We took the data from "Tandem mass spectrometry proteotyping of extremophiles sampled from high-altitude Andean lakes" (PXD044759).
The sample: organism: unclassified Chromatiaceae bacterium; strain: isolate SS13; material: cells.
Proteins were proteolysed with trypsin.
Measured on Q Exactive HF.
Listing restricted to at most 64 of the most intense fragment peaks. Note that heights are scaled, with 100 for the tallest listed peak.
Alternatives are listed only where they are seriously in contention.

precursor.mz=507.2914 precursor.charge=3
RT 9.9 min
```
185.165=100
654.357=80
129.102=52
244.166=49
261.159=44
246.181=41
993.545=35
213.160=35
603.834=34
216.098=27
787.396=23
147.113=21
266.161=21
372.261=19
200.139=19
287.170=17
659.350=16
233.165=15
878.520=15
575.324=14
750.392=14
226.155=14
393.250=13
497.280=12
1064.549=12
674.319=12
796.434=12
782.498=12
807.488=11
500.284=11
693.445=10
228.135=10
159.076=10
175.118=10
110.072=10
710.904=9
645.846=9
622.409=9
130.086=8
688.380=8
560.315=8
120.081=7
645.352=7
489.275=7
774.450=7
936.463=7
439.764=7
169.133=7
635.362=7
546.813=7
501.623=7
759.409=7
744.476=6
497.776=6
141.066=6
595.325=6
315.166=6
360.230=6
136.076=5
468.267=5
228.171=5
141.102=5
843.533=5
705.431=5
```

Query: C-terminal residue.
Lysine, written K.

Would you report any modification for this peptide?
No, nothing to report.

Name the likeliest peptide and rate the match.
VLTGGVDANALHKPK
Certainty: very strong, 99%
Not ruled out: none close

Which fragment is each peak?
185.165 -> a2; 654.357 -> y13^2; 129.102 -> y1-H2O; 244.166 -> y2; 993.545 -> y9; 213.160 -> b2; 603.834 -> y12^2; 216.098 -> internal TGG; 147.113 -> y1; 266.161 -> internal HK; 372.261 -> y3; 878.520 -> y8; 575.324 -> y11^2; 226.155 -> y2-H2O; 497.280 -> y9^2; 807.488 -> y7; 693.445 -> y6; 159.076 -> internal TG; 110.072 -> imm H; 710.904 -> y14^2; 645.846 -> y13-NH3^2; 622.409 -> y5; 130.086 -> y1-NH3; 645.352 -> y13-H2O^2; 439.764 -> y8^2; 546.813 -> y10^2; 141.066 -> internal TG-H2O; 595.325 -> y12-NH3^2; 315.166 -> internal TGGV

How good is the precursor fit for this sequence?
The error is +0.4 ppm, given a calculated m/z of 507.2912.

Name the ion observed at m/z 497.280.
The peak at m/z 497.280 comes from y9^2, that is, the last 9 residues (DANALHKPK), charge 2+.